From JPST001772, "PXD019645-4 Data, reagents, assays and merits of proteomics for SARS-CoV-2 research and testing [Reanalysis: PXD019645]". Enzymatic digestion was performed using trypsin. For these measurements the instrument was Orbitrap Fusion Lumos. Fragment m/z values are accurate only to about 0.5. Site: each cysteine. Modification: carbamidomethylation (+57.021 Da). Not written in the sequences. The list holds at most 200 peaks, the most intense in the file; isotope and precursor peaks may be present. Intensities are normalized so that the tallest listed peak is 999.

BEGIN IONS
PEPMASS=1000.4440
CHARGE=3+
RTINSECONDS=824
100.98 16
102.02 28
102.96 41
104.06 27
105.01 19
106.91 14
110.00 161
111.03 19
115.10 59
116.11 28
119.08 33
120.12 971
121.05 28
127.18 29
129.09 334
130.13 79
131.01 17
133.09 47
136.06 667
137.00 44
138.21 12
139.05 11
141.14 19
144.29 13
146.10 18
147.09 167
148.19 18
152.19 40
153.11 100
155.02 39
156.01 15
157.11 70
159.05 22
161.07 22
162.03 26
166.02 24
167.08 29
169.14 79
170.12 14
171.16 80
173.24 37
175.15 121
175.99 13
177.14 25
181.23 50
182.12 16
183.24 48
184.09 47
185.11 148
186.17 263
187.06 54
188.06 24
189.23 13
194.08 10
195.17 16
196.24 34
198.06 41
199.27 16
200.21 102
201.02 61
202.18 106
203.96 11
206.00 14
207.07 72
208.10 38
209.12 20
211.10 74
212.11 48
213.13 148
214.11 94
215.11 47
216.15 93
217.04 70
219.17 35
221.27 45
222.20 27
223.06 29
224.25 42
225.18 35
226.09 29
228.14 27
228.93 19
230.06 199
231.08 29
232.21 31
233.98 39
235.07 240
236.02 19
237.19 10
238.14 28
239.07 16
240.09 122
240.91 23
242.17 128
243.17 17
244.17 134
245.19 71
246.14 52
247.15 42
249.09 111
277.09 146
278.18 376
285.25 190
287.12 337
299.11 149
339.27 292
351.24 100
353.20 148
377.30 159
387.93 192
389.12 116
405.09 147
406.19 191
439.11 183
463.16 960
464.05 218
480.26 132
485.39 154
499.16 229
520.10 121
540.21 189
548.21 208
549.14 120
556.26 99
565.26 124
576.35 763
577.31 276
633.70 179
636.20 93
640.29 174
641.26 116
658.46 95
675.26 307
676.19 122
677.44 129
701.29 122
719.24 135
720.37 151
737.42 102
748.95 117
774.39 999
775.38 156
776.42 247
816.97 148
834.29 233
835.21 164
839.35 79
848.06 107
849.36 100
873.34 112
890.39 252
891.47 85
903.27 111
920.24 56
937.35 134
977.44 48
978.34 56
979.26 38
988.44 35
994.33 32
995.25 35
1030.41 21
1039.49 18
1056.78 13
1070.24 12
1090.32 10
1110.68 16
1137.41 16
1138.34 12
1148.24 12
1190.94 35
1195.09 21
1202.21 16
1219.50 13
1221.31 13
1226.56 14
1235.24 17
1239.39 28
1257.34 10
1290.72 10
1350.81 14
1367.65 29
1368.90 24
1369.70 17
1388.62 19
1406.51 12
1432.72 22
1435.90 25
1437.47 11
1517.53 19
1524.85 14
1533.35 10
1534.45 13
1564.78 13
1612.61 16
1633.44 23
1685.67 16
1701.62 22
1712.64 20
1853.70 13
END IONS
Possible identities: {"KASPDGYDCYFDNVGGEFSNTVIGQMK": "secure, 99%"}
Molecular formula: C130H191N33O45S2
Calculated mass: 2998.3113 Da
Matched intensity: 40%
Neutral mass: 2998.310 Da
Peak annotations: 147.09 (y1), 278.18 (y2), 406.19 (y3), 463.16 (y4), 232.21 (y4(2+)), 576.35 (y5), 675.26 (y6), 776.42 (y7), 890.39 (y8), 977.44 (y9), 1367.65 (y13), 200.21 (b2), 287.12 (b3), 499.16 (b5), 556.26 (b6), 719.24 (b7), 834.29 (b8), 994.33 (b9), 816.97 (b14(2+)), 129.09 (y1-H2O), 839.35 (y16-H2O(2+)), 701.29 (b7-H2O), 120.12 (imm(F)), 136.06 (imm(Y)), 464.05 (y4+i), 577.31 (y5+i), 676.19 (y6+i), 891.47 (y8+i)